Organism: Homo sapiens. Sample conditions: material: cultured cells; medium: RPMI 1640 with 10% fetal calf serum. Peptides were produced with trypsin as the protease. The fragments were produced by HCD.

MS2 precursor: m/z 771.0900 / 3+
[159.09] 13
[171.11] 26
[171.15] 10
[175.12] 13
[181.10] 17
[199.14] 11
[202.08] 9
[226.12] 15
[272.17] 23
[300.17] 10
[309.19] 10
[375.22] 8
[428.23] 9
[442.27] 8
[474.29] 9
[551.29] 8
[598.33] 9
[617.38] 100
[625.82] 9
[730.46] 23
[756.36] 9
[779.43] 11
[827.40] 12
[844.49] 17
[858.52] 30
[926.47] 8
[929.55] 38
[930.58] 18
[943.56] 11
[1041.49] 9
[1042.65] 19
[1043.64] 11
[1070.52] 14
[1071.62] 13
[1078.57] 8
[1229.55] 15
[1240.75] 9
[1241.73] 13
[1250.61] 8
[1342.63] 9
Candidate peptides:
  WIQGLQETNPTLAQIPVVFR picked at isotope +1	very likely
Modified residues: none
Elemental formula: C107H168N28O29
Theoretical neutral mass: 2309.2532 Da
Explained intensity: 60%
Bonds covered: 10 of 19
Source protein: Evolutionarily conserved signaling intermediate in Toll pathway, mitochondrial (ECSIT, Q9BQ95)
Protein positions: 373-392
Protein's organism: Homo sapiens
Precursor neutral mass: 2310.248 Da (M+1 peak)
Order not fixed by the main ion series: W1-I2, G4-L5, Q6-N9, P10-T11, P16-F19
Marked peaks:
175.12 y1+
617.38 y5+
309.19 y5++
730.46 y6+
858.52 y7+
929.55 y8+
1042.65 y9+
1240.75 y11+
300.17 b2+
428.23 b3+
598.33 b5+
1070.52 b9+
1250.61 b11-H2O+
272.17 a2+
171.11 int GL
171.15 int VV-CO
199.14 int VV
159.09 Imm-W